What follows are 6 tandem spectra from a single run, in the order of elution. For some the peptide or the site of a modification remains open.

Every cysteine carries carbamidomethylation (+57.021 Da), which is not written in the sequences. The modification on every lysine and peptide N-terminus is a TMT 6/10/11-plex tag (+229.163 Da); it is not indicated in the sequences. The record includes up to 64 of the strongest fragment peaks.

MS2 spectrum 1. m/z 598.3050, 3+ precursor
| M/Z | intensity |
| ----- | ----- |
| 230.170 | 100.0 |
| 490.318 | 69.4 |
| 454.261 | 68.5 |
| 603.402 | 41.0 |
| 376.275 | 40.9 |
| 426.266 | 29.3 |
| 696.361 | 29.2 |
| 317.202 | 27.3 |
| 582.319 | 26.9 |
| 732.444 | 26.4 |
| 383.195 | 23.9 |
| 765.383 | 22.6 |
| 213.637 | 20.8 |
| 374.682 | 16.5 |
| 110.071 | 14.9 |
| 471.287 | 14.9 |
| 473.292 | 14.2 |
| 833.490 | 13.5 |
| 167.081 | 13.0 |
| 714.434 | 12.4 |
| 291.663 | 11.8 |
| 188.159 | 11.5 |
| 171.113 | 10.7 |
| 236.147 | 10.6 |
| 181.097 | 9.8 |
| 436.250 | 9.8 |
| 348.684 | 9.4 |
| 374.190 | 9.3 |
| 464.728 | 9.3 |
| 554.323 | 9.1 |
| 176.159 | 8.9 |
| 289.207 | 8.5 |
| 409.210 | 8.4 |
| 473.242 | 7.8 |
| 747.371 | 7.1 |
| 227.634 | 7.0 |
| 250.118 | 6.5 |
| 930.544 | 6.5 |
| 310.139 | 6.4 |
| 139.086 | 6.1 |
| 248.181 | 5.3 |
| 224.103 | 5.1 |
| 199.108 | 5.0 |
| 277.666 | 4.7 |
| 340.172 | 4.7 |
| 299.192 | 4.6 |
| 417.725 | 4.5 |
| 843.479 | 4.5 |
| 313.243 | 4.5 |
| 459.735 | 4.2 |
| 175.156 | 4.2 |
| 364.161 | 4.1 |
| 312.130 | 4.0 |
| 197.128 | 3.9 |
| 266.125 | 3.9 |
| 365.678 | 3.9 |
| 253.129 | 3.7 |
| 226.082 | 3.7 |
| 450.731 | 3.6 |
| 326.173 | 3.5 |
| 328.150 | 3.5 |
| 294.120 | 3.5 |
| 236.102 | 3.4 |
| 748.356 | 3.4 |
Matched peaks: 376.275 y1, 490.318 y2, 603.402 y3, 732.444 y4, 833.490 y5, 930.544 y6, 317.202 b1, 454.261 b2, 227.634 b2^2, 582.319 b3, 291.663 b3^2, 696.361 b4, 348.684 b4^2, 473.292 y2-NH3, 714.434 y4-H2O, 436.250 b2-H2O, 340.172 b4-NH3^2, 765.383 b5-H3PO4, 383.195 b5-H3PO4^2, 289.207 a1, 426.266 a2, 554.323 a3, 171.113 int. PT-CO, 181.097 int. PT-H2O, 199.108 int. PT, 266.125 int. HQ, 310.139 int. PTE-H2O, 328.150 int. PTE, 110.071 imm H, 230.170 intact tag
Suggested sequence: SHQNS(+79.97)PTELNK, probability 0.99
Explained intensity: 74%; Organism: Homo sapiens; Order not fixed by the main ion series: none

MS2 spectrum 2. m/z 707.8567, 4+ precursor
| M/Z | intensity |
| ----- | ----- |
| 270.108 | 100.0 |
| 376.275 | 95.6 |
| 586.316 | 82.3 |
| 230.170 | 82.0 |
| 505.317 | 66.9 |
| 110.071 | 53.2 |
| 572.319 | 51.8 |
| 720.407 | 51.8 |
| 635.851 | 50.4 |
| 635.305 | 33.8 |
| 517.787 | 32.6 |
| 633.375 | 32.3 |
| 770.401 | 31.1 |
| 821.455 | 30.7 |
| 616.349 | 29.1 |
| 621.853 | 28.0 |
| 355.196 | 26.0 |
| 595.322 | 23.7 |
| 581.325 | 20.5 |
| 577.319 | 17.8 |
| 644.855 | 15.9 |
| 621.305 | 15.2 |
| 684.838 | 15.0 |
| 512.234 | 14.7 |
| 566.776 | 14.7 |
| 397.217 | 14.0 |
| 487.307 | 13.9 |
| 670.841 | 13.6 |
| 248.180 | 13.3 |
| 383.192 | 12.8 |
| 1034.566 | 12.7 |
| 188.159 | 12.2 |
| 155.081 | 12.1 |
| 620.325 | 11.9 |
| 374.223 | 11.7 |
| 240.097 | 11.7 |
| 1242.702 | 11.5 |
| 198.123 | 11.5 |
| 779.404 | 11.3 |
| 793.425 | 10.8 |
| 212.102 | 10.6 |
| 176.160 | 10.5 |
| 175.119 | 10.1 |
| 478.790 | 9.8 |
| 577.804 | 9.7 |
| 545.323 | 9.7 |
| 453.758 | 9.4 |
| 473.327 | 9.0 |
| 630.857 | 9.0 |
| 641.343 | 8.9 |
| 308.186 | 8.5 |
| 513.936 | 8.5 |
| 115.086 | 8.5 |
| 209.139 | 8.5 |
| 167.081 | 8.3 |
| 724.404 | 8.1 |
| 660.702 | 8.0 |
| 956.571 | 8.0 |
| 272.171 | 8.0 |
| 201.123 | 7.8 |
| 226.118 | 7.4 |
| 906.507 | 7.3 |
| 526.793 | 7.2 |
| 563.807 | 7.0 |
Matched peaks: 376.275 y1, 505.317 y2, 633.375 y3, 720.407 y4, 821.455 y5, 724.404 b4, 566.776 b7^2, 635.305 b8^2, 684.838 b9^2, 487.307 y2-H2O, 616.349 y3-NH3, 308.186 y3-H2O^2, 793.425 b5-H3PO4, 397.217 b5-H3PO4^2, 906.507 b6-H3PO4, 453.758 b6-H3PO4^2, 1034.566 b7-H3PO4, 517.787 b7-H3PO4^2, 586.316 b8-H3PO4^2, 635.851 b9-H3PO4^2, 770.401 b12-H3PO4^2, 155.081 int. PG, 270.108 int. PGD, 383.192 int. PGDI, 512.234 int. PGDIE, 110.071 imm H, 230.170 intact tag
Suggested sequence: SNRHS(+79.97)IQHVPGDIEQTSQEK, probability 0.95; alternatively S(+79.97)NRHSIQHVPGDIEQTSQEK, probability 0.05
The peaks do not settle the modification site.
Explained intensity: 66%; Organism: Homo sapiens; Order not fixed by the main ion series: S1-H4, S5-Q7, P10-Q15

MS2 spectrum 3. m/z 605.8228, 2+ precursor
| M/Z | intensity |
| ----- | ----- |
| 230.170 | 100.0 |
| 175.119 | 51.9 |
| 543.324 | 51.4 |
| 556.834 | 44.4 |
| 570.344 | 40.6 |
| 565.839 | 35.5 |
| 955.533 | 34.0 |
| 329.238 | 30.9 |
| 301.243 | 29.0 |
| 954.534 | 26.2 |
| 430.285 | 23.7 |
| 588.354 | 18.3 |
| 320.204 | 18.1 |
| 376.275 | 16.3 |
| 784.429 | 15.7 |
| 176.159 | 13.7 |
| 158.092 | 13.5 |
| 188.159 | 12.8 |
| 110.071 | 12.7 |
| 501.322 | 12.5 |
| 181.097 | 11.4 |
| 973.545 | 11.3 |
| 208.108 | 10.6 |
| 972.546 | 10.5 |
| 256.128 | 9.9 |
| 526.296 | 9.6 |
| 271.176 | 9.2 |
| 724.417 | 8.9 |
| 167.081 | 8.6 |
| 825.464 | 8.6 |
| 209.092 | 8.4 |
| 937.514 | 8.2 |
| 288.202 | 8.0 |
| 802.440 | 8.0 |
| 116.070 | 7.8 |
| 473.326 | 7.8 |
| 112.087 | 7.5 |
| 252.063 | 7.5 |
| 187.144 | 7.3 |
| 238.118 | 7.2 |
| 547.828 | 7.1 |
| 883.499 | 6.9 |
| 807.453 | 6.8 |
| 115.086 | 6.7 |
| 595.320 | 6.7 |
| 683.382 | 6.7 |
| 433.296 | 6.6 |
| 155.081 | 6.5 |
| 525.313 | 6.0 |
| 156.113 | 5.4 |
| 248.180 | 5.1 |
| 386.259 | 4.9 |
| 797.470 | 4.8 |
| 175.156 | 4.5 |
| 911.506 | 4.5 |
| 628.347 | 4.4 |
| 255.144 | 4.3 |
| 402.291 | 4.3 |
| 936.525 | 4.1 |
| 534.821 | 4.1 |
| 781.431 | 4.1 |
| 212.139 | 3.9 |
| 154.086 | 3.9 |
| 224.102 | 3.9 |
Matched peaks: 175.119 y1, 288.202 y2, 543.324 y5, 329.238 b1, 430.285 b2, 501.322 b3, 158.092 y1-NH3, 271.176 y2-NH3, 525.313 y5-H2O, 526.296 y5-NH3, 683.382 y7-H3PO4, 784.429 y8-H3PO4, 570.344 b4-H3PO4, 724.417 b6-H3PO4, 825.464 b7-H3PO4, 301.243 a1, 402.291 a2, 473.326 a3, 556.834 prec-H3PO4^2, 155.081 int. PG, 238.118 int. PGT-H2O, 256.128 int. PGT, 112.087 imm R-NH3, 230.170 intact tag
Suggested sequence: VTAS(+79.97)PGTLR, probability 0.99
Explained intensity: 57%; Organism: Homo sapiens; Order not fixed by the main ion series: P5-T7

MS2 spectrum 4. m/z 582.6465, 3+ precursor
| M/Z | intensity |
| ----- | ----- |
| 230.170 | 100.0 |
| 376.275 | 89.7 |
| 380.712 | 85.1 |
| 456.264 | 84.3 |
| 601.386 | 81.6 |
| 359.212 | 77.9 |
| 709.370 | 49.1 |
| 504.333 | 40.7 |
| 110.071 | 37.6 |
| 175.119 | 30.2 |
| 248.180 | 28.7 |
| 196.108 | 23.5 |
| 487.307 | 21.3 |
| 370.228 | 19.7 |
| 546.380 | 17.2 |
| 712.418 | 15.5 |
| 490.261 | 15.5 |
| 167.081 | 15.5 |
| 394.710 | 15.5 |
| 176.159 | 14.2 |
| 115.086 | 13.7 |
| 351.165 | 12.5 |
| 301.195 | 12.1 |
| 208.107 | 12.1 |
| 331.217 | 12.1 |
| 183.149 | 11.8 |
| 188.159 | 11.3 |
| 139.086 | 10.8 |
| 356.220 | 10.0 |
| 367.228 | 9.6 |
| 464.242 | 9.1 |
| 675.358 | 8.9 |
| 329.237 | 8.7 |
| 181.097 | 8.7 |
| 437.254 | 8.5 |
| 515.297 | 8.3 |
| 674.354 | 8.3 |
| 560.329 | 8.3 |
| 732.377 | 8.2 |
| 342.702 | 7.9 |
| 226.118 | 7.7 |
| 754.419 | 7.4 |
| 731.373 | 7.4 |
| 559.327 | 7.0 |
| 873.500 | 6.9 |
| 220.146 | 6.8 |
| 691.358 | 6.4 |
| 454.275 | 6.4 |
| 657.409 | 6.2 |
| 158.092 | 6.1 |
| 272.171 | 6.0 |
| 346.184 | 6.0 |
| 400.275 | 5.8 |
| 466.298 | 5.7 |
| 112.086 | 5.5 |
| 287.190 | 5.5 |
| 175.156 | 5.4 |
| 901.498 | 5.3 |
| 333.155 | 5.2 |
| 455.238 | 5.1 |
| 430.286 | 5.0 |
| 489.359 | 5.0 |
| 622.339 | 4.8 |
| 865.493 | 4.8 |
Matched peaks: 376.275 y1, 504.333 y2, 601.386 y3, 301.195 y3^2, 359.212 b1, 456.264 b2, 487.307 y2-NH3, 712.418 y4-NH3, 622.339 b4-H2O, 709.370 b5-H3PO4, 331.217 a1, 226.118 int. QP, 230.170 intact tag
Suggested sequence: EPPSS(+79.97)PLQPQK, probability 0.75; alternatively EPPS(+79.97)SPLQPQK, probability 0.25
The peaks do not settle the modification site.
Organism: Homo sapiens

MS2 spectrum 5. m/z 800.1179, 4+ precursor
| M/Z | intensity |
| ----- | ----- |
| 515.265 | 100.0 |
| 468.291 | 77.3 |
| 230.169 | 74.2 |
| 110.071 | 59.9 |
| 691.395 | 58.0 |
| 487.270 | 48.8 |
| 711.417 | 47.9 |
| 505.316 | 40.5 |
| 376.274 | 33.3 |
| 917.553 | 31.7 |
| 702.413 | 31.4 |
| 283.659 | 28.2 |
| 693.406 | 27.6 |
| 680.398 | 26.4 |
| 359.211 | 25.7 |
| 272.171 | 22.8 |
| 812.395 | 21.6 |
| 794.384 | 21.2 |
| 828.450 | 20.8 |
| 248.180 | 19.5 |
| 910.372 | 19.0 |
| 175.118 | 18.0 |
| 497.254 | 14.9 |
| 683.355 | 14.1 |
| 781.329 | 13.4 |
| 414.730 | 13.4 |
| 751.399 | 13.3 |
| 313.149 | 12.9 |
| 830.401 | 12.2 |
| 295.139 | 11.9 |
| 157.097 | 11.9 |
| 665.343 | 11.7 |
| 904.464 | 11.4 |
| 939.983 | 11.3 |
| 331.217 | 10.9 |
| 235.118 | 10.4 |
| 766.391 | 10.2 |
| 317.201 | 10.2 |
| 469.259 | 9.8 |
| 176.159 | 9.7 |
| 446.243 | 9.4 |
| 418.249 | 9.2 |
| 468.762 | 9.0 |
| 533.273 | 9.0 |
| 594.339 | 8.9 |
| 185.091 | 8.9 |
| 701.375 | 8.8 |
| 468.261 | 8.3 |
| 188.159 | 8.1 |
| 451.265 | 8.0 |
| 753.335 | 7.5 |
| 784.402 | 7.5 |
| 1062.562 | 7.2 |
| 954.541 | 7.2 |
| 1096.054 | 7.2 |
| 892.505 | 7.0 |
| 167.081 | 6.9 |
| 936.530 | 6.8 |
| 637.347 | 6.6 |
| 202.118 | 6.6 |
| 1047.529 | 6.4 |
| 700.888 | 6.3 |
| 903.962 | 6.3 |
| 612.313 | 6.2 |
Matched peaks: 376.274 y1, 505.316 y2, 691.395 y3, 828.450 y4, 414.730 y4^2, 1062.562 y6, 359.211 b1, 446.243 b2, 781.329 b5, 910.372 b6, 700.888 y9-H3PO4^2, 903.962 y13-H3PO4^2, 515.265 b3-H3PO4, 612.313 b4-H3PO4, 683.355 b5-H3PO4, 812.395 b6-H3PO4, 331.217 a1, 418.249 a2, 753.335 a5, 295.139 int. PSQ-H2O, 313.149 int. PSQ, 110.071 imm H, 230.169 intact tag, 904.464 y13-H3PO4^2 iso1
Suggested sequence: ESS(+79.97)PAEPSQAGAYDRLS(+79.97)PHHWEK, probability 0.95
Explained intensity: 47%; Organism: Homo sapiens; Order not fixed by the main ion series: S3-A5, P7-S17, P18-H19

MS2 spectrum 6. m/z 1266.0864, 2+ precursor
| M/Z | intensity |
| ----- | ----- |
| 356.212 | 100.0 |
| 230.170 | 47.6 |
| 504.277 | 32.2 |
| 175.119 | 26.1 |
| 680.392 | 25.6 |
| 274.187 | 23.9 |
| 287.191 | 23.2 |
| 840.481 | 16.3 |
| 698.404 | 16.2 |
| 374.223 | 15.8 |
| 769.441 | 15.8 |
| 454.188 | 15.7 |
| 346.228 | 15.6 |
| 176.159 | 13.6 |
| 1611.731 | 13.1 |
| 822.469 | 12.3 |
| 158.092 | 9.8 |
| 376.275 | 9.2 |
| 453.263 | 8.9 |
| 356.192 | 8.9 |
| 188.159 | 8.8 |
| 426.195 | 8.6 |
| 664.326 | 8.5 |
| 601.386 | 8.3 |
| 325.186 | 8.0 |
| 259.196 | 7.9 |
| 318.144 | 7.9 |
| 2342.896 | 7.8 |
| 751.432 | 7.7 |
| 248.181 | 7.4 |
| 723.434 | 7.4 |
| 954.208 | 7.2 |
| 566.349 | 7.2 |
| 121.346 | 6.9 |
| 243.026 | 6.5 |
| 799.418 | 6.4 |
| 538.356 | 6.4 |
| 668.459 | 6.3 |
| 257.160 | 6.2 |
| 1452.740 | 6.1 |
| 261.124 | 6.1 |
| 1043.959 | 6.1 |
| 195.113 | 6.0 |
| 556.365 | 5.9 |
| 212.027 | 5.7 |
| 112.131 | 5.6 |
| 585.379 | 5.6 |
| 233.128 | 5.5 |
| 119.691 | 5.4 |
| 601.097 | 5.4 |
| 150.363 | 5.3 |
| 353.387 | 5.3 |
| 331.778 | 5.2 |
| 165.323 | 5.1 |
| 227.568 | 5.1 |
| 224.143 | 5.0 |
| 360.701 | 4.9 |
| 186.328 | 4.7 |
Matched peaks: 175.119 y1, 274.187 y2, 504.277 y4, 1611.731 y14, 287.191 b1, 454.188 b2, 664.326 b4, 158.092 y1-NH3, 257.160 y2-NH3, 356.212 b2-H3PO4, 453.263 b3-H3PO4, 566.349 b4-H3PO4, 680.392 b5-H3PO4, 751.432 b6-H3PO4, 822.469 b7-H3PO4, 259.196 a1, 426.195 a2, 233.128 int. PY-CO, 261.124 int. PY, 318.144 int. PYG, 325.186 int. PLN, 230.170 intact tag
Suggested sequence: GS(+79.97)PLNAAPYGIESMSQDTEVR, probability 0.99
Explained intensity: 59%; Organism: Homo sapiens; Order not fixed by the main ion series: P3-L4, N5-A7, P8-D17, T18-E19

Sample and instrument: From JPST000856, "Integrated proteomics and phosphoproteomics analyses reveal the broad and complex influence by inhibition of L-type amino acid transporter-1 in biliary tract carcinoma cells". Sample source (organism): Homo sapiens. Recorded for this sample: strain: KKU-100; material: biliary tract cancer cells; extract: IMAC phosphopeptide enrichment. The protease used was trypsin. Instrument for these spectra: Q Exactive.